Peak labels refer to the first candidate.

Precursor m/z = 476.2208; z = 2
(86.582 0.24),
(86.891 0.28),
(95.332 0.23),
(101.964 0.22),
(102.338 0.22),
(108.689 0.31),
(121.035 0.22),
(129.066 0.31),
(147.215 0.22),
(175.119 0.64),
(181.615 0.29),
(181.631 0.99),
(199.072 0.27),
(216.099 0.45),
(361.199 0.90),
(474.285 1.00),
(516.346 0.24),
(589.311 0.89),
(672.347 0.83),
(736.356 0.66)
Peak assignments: 175.119: y1, 361.199: y2, 474.285: y3, 589.311: y4, 736.356: y5, 216.099: b2, 672.347: y5-CH4SO, 199.072: b2-NH3
Interpretation: TNM[+15.9949]DLWR
Reliability: firm, 99%
Modifications: oxidation on M3
Elemental formula: C40H62N12O13S
Calculated mass: 950.4280 Da
Precursor error: -1.0 ppm
Intensity explained: 60%
Cleavages seen: 5 of 6
Measured neutral mass: 950.427 Da

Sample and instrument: Taxonomy: Arabidopsis thaliana. Sample conditions: genotype: DCS1 overexpression (YFP tag); treatment: immunoprecipitation bait DCS1 (YFP tag). Digestion enzyme: trypsin. The mass spectrometer used was Orbitrap Fusion, with HCD as the fragmentation method.